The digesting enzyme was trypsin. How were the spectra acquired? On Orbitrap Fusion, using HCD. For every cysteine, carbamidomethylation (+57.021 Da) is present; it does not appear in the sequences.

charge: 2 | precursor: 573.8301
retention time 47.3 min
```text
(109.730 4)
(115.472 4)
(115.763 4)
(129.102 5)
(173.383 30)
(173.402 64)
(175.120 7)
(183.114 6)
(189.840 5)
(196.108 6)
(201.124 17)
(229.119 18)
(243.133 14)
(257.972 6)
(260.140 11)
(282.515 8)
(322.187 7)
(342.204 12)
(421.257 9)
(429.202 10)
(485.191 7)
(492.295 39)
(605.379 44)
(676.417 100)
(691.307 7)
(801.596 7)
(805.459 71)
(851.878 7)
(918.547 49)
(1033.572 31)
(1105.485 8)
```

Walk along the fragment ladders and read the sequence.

The precursor at m/z 573.8301 with charge 2+ has a neutral mass of 1145.646 Da.

y ladder (C-terminus first), start = water + proton (19.018):
y1 175.120: +156.102 = R
y2 322.187: +147.067 = F
y3 421.257: +99.070 = V
y4 492.295: +71.038 = A
y5 605.379: +113.084 = L/I
y6 676.417: +71.038 = A
y7 805.459: +129.042 = E
y8 918.547: +113.088 = L/I
y9 1033.572: +115.025 = D
Step from the final y ion to the whole peptide (MH+): 113.08 = L/I

Reading the b ions from the N-terminus, with a proton (1.007) as the start:
b2 229.119: +228.112 = a gap consistent with D + L/I, or E + V, or M + P
b3 342.204: +113.085 = L/I

The peptide that matches is LDLEALAVFR, with a calculated mass of 1145.644 Da. The mass differences alone cannot distinguish L from I.

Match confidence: 0.99
Peak annotations: {"175.120": "y1", "201.124": "a2", "229.119": "b2", "243.133": "int. LE", "322.187": "y2", "342.204": "b3", "421.257": "y3", "429.202": "int. DLEA", "492.295": "y4", "605.379": "y5", "676.417": "y6", "805.459": "y7", "918.547": "y8", "1033.572": "y9"}